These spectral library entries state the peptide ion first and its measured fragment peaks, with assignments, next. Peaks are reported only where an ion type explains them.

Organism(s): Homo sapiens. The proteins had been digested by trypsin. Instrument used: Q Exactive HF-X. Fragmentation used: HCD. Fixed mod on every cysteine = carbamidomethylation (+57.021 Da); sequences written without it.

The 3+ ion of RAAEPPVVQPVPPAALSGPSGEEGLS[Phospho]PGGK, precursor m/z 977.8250
228.134 6 int(VQ)
266.151 6 int(PPA)
274.103 4 int(SGE)
311.669 5 b6^2+
337.186 9 int(PPAA)
358.209 18 y4
361.201 3 b7^2+
410.737 10 b8^2+
428.225 10 b4
450.269 7 int(PPAAL)
474.766 9 b9^2+
523.294 8 b10^2+
525.205 4 y5
537.305 6 int(PPAALS)
597.337 4 y7-H3PO4
597.762 4 y12^2+
695.318 5 y7
721.401 26 b7
820.471 19 b8
845.427 65 y19-H3PO4^2+
894.416 46 y19^2+
912.444 5 y10-H3PO4
948.523 53 b9
1096.528 7 y12-H3PO4
1116.658 38 a11
1144.649 100 b11
1153.544 6 y13-H3PO4
1194.500 8 y12
1240.581 7 y14-H3PO4
1251.536 9 y13
1338.548 9 y14
1353.656 4 y15-H3PO4
1451.638 4 y15
1495.750 4 y17-H3PO4
1689.858 22 y19-H3PO4
1787.835 16 y19
Confidence: 0.99